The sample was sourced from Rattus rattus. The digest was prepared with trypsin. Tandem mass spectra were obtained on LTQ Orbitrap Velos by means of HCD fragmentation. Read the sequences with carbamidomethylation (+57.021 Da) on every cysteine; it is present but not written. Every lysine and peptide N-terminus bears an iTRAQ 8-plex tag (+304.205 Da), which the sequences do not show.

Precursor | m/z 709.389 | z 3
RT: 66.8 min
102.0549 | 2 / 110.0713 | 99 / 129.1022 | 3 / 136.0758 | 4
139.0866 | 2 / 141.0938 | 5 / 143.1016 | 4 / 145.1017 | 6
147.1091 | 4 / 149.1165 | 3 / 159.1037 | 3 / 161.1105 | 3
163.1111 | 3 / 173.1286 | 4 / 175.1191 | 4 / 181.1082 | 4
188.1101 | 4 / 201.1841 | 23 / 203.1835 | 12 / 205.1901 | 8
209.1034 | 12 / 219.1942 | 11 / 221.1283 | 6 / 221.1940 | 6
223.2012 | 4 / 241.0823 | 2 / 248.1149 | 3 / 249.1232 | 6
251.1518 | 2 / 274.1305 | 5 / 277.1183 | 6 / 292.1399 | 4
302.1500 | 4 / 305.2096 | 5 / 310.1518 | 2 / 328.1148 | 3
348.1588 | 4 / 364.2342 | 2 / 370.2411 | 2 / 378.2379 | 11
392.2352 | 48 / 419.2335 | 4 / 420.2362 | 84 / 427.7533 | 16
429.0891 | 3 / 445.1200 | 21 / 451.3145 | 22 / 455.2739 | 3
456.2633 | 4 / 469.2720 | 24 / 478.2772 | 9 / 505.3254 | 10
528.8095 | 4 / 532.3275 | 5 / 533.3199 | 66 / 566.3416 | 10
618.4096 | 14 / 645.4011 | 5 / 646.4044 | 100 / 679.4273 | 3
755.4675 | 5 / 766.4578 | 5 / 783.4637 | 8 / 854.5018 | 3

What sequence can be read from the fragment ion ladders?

Given a precursor m/z of 709.389 and a charge of 3+, the neutral mass equals 2125.145 Da.

y ions in order from the C-terminus, measured from water plus a proton (19.018):
y1 451.3145: +432.2967 = K(+304.21)
y2 566.3416: +115.0271 = D
y3 679.4273: +113.0857 = L/I
y4 766.4578: +87.0305 = S
Spacing between the final y ion and MH+: 1359.69 = residues left unassigned

b fragments, read from the N-terminus, starting with one proton (1.007):
b1 420.2362: +419.2289 = D with the terminal +304.21
b2 533.3199: +113.0837 = L/I
b3 646.4044: +113.0845 = L/I
b4 783.4637: +137.0593 = H
b5 854.5018: +71.0381 = A

Between the cleavages of b 854.5018 and y 766.4578, by the precursor mass: 506.20 = residues left unassigned

These steps get as far as DLLHA<gap 506.20>SLDK, leaving the gaps open. Any L could be I.

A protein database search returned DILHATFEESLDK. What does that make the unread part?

506.20: TFEE, 506.201 by calculation
Total: 2125.152 Da calculated, 2125.145 Da from the precursor.

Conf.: very strong
Explained peaks:
- E immonium, 102.0549
- H immonium, 110.0713
- int HA-28, 181.1082
- int HA, 209.1034
- int TF-28, 221.1283
- int TF, 249.1232
- int LH, 251.1518
- int FE, 277.1183
- int HAT-18, 292.1399
- tag ion, 305.2096
- int HAT, 310.1518
- int ILH, 364.2342
- b4^2, 392.2352
- b1, 420.2362
- b5^2, 427.7533
- y1, 451.3145
- b6-18^2, 469.2720
- b6^2, 478.2772
- a2, 505.3254
- b2, 533.3199
- y2, 566.3416
- a3, 618.4096
- b3, 646.4044
- y3, 679.4273
- a4, 755.4675
- y4, 766.4578
- b4, 783.4637
- b5, 854.5018